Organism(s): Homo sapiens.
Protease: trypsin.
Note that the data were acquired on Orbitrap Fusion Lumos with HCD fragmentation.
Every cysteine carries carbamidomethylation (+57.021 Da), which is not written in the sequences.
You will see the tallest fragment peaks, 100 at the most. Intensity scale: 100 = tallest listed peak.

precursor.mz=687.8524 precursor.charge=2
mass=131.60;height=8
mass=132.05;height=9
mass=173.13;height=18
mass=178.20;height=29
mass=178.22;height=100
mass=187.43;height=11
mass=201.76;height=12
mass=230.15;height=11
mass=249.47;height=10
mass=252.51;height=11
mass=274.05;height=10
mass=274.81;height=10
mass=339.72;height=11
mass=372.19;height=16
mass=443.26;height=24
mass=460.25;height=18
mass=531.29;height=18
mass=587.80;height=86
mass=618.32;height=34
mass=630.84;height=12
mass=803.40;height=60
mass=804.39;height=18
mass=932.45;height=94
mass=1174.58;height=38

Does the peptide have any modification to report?
Yes, it bears a diglycine remnant of ubiquitin on K3.

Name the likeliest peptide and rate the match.
SIK[+114.0429]ENASAGVER
Reliability: 99%

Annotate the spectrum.
460.25 is y4, 531.29 is y5 +A, 618.32 is y6 +S, 803.40 is y8 +NA, 932.45 is y9 +E, 1174.58 is y10 +K[+114.0429], 587.80 is y10++, 443.26 is b3 +SIK[+114.0429], 173.13 is a2, 372.19 is int. K[+114.0429]E

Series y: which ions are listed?
y4, y5, y6, y8, y9 and y10.

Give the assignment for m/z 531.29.
mz=531.29; ion=y5; description=the last 5 residues (AGVER), charge 1+